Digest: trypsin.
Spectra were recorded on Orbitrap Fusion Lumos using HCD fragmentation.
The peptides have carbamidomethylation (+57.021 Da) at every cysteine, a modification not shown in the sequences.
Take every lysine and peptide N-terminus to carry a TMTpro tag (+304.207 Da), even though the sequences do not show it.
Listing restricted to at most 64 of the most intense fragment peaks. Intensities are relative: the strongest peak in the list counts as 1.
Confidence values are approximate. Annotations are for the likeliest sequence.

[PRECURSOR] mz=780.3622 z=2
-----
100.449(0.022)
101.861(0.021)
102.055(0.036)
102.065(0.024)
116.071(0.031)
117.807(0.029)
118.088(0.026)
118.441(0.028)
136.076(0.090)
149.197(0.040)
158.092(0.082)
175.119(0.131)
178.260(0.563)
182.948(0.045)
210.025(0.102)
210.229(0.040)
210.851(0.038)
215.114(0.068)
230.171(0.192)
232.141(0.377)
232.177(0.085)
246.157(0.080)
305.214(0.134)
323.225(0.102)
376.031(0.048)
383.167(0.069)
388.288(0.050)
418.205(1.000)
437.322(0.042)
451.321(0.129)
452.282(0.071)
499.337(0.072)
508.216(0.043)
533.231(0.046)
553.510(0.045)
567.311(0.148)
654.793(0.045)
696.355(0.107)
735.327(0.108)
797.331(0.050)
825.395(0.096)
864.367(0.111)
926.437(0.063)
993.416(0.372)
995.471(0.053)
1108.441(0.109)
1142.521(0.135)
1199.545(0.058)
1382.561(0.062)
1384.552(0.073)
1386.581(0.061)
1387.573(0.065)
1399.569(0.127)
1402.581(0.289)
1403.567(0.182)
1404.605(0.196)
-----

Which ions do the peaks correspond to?
175.119 = y1 +R | 232.141 = y2 +G | 418.205 = y4 +GE | 533.231 = y5 +N[+0.9840] | 735.327 = y7 +TT | 864.367 = y8 +E | 993.416 = y9 +E | 1108.441 = y10 +D | 452.282 = b1 +F | 567.311 = b2 +D | 696.355 = b3 +E | 825.395 = b4 +E | 926.437 = b5 +T | 1142.521 = b7 +TN[+0.9840] | 1199.545 = b8 +G | 158.092 = y1-NH3 | 215.114 = y2-NH3 | 102.055 = E immonium | 305.214 = whole tag

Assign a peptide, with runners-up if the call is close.
1. FDEETTN[+0.9840]GEGR | 0.99

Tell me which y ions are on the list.
y1, y2, y4, y5, y7, y8, y9 and y10.